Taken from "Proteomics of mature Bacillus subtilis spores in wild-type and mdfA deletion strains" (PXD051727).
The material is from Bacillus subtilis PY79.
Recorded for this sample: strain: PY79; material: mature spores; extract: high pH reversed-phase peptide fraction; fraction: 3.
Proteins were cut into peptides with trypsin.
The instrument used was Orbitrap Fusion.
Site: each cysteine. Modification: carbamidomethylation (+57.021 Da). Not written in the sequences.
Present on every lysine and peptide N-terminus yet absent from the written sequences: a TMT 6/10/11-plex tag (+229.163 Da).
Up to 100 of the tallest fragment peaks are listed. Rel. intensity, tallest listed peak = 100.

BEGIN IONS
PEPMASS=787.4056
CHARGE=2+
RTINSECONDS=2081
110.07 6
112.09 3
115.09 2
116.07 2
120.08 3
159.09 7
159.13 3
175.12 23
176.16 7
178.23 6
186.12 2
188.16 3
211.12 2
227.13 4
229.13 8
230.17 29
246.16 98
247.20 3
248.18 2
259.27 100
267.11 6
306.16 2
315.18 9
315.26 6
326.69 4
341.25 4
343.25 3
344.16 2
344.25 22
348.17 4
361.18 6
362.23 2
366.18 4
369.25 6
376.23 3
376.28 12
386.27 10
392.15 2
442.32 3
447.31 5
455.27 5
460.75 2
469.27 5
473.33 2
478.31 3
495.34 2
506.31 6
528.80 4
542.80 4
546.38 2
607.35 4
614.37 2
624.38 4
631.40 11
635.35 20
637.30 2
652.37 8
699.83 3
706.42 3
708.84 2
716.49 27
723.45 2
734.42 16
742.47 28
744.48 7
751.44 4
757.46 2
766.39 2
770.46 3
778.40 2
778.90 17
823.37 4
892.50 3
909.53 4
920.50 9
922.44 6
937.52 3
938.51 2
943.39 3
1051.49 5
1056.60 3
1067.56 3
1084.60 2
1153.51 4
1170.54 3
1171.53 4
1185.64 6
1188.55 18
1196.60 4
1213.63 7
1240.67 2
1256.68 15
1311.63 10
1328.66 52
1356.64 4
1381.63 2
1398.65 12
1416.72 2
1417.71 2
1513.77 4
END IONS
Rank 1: RHEVWFEDAR, probability 99%
Molecular formula: C68[13C]4H105N20[15N]O19
Theoretical neutral mass: 1572.8000 Da
Matched intensity: 54%
Backbone bonds with an ion: 9 of 9
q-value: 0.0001
Measured neutral mass: 1572.797 Da
What each peak is: 175.12 -> y1 +R; 246.16 -> y2 +A; 361.18 -> y3 +D; 637.30 -> y5 +FE; 823.37 -> y6 +W; 922.44 -> y7 +V; 1051.49 -> y8 +E; 1188.55 -> y9 +H; 386.27 -> b1 +R; 652.37 -> b3 +HE; 751.44 -> b4 +V; 937.52 -> b5 +W; 469.27 -> b5++; 1084.60 -> b6 +F; 542.80 -> b6++; 1213.63 -> b7 +E; 1328.66 -> b8 +D; 229.13 -> y2-NH3; 344.16 -> y3-NH3; 1170.54 -> y9-H2O; 1171.53 -> y9-NH3; 506.31 -> b2-NH3; 635.35 -> b3-NH3; 734.42 -> b4-NH3; 920.50 -> b5-NH3; 460.75 -> b5-NH3++; 1067.56 -> b6-NH3; 1196.60 -> b7-NH3; 1311.63 -> b8-NH3; 495.34 -> a2; 624.38 -> a3; 723.45 -> a4; 909.53 -> a5; 1056.60 -> a6; 1185.64 -> a7; 778.40 -> parent-H2O++; 778.90 -> parent-NH3++; 267.11 -> int(HE); 348.17 -> int(HEV-H2O); 366.18 -> int(HEV); 392.15 -> int(FED); 110.07 -> Imm-H; 112.09 -> Imm-R-NH3; 120.08 -> Imm-F; 159.09 -> Imm-W; 230.17 -> tag ion